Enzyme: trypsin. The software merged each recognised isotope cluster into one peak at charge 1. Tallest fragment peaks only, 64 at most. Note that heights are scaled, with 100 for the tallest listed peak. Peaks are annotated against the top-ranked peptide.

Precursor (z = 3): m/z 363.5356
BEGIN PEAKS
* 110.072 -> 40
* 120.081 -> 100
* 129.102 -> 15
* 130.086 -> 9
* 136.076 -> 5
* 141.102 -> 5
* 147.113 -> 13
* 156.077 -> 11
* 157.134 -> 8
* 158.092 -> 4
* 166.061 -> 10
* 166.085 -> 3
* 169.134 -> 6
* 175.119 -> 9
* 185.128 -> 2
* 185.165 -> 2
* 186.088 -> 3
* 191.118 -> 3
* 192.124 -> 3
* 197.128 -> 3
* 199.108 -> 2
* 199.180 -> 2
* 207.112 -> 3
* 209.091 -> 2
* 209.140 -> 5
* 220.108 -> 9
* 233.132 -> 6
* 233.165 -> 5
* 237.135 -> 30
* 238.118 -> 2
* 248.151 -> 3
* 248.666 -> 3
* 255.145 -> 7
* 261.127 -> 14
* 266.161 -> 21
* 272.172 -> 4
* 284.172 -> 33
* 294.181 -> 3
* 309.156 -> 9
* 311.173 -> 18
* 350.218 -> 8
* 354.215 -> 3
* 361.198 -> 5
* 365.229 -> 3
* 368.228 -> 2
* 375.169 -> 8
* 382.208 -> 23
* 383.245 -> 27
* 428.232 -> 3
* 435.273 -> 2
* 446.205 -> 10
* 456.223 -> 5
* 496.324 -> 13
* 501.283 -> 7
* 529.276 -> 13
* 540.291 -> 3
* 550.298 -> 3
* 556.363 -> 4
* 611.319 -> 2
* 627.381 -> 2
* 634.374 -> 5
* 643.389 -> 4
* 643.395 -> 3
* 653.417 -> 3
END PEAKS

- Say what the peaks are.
  110.07 = immonium H, 120.08 = immonium F, 129.10 = y1-H2O, 130.09 = y1-NH3, 147.11 = y1, 158.09 = internal-NA-CO, 186.09 = internal-NA, 192.12 = y3(2+), 197.13 = b2-CH4SO, 209.14 = internal-VH-CO, 233.13 = a2, 237.14 = internal-VH, 248.67 = y4(2+), 261.13 = b2, 266.16 = y2-H2O, 284.17 = y2, 311.17 = b3-CH4SO, 350.22 = internal-IVH, 365.23 = y3-H2O, 375.17 = b3, 382.21 = b4-CH4SO, 446.21 = b4, 496.32 = y4, 529.28 = b5-CH4SO, 643.40 = y5

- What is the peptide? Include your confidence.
  M(+15.99)LNAFIVHK - very strong

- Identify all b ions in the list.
  b2, b3 and b4.

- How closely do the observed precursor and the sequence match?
  The calculated value is m/z 363.5356, and the resulting error is +0.1 ppm.

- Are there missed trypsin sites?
  It has none.

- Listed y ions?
  y1, y2, y3, y4 and y5.